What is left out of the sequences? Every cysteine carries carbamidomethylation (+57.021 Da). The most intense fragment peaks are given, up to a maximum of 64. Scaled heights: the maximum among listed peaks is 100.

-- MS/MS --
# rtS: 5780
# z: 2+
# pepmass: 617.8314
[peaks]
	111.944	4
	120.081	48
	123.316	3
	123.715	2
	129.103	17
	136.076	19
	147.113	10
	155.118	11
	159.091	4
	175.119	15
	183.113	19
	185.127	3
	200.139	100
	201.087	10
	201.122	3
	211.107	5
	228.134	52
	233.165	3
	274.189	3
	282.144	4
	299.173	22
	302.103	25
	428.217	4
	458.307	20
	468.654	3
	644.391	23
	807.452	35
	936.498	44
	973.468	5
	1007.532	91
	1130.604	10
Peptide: NLAEYWALVR, almost certain
Elemental formula: C58H87N15O15
Theoretical neutral mass: 1233.6506 Da
Precursor error: -1.9 ppm
Intensity explained: 74%
Bonds covered: 7 of 9
Protein: Glutathione S-transferase TCHQD (TCHQD, O80662)
Position in protein: 219-228
Organism: Arabidopsis thaliana
Explained peaks:
* 136.076 = immonium Y
* 159.091 = immonium W
* 175.119 = y1
* 185.127 = int(LA)
* 200.139 = a2
* 201.087 = int(AE)
* 211.107 = b2-NH3
* 228.134 = b2
* 274.189 = y2
* 282.144 = b3-NH3
* 299.173 = b3
* 428.217 = b4
* 458.307 = y4
* 644.391 = y5
* 807.452 = y6
* 936.498 = y7
* 1007.532 = y8

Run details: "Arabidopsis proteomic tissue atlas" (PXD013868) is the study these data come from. Biological source: Arabidopsis thaliana. Experimental condition: strain: Columbia-0; genotype: wild type. Protease used: trypsin. Instrument used: Q Exactive HF. Fragmentation used: HCD.